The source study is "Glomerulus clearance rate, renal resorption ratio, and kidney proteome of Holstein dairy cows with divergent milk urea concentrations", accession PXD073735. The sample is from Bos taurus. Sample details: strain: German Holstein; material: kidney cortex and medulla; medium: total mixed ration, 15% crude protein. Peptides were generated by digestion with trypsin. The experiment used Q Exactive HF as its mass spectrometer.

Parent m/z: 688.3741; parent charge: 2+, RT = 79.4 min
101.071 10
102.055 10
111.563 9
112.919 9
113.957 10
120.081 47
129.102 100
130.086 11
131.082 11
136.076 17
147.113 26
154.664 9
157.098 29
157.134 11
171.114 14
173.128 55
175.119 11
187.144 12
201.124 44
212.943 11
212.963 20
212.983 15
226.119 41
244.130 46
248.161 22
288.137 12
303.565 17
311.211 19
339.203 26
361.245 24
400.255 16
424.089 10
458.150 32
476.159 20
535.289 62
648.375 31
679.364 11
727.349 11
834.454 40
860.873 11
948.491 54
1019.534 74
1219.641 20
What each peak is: 147.113 is y1 +K | 248.161 is y2 +T | 361.245 is y3 +L | 535.289 is y4 +C[+71.0371] | 648.375 is y5 +L | 834.454 is y6 +W | 948.491 is y7 +N | 1019.534 is y8 +A | 1219.641 is y10 +SL | 157.098 is b2 +GV | 244.130 is b3 +S | 130.086 is y1-NH3 | 226.119 is b3-H2O | 339.203 is b4-H2O | 129.102 is a2 | 679.364 is prec-H2O++ | 173.128 is int SL-CO | 201.124 is int SL | 288.137 is int LC[+71.0371]
Plausible peptides: {"GVSLANWLC[+71.0371]LTK": 0.99}
Formula: C62H102N16O17S; Monoisotopic mass: 1374.7330 Da; Cleavages seen: 10 of 11; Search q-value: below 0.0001; Stretches of unproven order: G1-V2